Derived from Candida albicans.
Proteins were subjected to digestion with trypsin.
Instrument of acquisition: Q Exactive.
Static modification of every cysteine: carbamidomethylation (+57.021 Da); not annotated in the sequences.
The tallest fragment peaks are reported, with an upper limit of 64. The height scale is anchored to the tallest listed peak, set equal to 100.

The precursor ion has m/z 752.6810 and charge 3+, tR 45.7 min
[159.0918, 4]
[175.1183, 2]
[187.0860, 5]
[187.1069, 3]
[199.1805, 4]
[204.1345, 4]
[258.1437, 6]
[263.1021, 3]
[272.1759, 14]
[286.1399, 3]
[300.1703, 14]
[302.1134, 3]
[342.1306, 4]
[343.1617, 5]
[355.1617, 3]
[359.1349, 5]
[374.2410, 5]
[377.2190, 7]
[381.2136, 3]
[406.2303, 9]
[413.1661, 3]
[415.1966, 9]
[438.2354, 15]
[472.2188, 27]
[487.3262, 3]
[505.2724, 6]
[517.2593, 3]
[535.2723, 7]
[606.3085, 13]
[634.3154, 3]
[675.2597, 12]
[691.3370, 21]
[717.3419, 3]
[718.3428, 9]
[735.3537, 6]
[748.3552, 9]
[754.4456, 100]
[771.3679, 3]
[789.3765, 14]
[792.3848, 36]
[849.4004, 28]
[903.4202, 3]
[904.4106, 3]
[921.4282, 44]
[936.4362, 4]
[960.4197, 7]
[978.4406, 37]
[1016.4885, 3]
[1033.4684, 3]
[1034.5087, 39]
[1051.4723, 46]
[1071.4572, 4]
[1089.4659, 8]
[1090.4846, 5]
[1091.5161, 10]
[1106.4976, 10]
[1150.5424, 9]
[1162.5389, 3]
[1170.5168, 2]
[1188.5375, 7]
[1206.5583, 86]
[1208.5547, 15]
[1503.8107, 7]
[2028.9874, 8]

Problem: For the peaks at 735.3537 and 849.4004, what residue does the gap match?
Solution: For a gap of 114.0467, the match is asparagine (N), with residue mass 114.0429.

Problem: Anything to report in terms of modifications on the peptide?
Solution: No modification to report.

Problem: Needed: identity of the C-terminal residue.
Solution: That is lysine (K).

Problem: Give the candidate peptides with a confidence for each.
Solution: KFTPEDAFDVQENEAEGTTK
P(correct): 99%

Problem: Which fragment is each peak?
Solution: b9 (1051.4723); y9 (978.4406); y8 (849.4004); b7 (789.3765); y6 (606.3085); internal-PEDAFD (675.2597); y10 (1106.4976); b6 (718.3428); y4 (406.2303); b10 (1150.5424); y10-NH3 (1089.4659); y9-H2O (960.4197); b3 (377.2190); y11-NH3 (1188.5375); y5 (535.2723); y7 (735.3537); internal-DVQ (343.1617); internal-PED (342.1306); y5-H2O (517.2593); internal-PEDA (413.1661); y7-H2O (717.3419); b9-H2O (1033.4684); b7-H2O (771.3679)

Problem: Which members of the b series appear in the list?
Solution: b3, b6, b7, b9 and b10.

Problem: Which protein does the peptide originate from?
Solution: Uncharacterized protein (CAALFM_C704140CA, A0A1D8PRI6), residues 146 to 165.

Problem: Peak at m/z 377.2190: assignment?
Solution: The peak at m/z 377.2190 belongs to b3, i.e. the first 3 residues (KFT), charge 1+.